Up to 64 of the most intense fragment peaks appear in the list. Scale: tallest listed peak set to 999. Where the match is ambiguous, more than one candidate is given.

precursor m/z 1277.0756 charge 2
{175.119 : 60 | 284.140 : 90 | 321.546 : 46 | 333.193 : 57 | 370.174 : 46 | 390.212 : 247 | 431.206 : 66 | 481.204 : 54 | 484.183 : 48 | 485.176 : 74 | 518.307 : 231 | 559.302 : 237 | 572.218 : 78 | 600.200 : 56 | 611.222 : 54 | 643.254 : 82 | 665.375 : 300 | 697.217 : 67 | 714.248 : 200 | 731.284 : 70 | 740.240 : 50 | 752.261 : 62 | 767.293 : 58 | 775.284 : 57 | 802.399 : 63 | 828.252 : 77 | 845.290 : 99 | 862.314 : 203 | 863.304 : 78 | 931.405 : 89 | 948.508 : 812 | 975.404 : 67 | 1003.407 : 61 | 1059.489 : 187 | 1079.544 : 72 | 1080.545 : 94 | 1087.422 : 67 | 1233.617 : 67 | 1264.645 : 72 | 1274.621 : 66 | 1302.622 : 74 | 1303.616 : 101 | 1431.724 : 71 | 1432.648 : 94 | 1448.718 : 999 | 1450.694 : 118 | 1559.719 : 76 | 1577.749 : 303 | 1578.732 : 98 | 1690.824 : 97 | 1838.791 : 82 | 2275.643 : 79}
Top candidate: SGWNGDNMLEPSANMPWFKGWK as its M+1 isotope - probable, 90%
Modified residues: none; Chemical formula: C116H162N30O32S2; Monoisotopic mass: 2551.1413 Da; Share of listed intensity explained: 70%; Backbone bonds with an ion: 11 of 21
Marked peaks:
* 333.19 = y2
* 390.21 = y3
* 518.31 = y4
* 665.38 = y5
* 948.51 = y7
* 1079.54 = y8
* 1264.65 = y10
* 1448.72 = y12
* 1577.75 = y13
* 1690.82 = y14
* 731.28 = b7
* 862.31 = b8
* 975.40 = b9
* 1559.72 = y13-H2O
* 485.18 = b5-NH3
* 600.20 = b6-NH3
* 714.25 = b7-NH3
* 845.29 = b8-NH3
* 1087.42 = b10-NH3
* 284.14 = int. PW
* 370.17 = int. PSAN
* 431.21 = int. PWF
* 559.30 = int. PWFK
* 802.40 = int. PWFKGW
* 1080.55 = y8 iso1

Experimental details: Sampled organism(s): Homo sapiens. Recorded for this sample: clinical group: rheumatoid arthritis; material: CD4+ T cells; method: LC-MS/MS Q Exactive. Acquired with HCD fragmentation.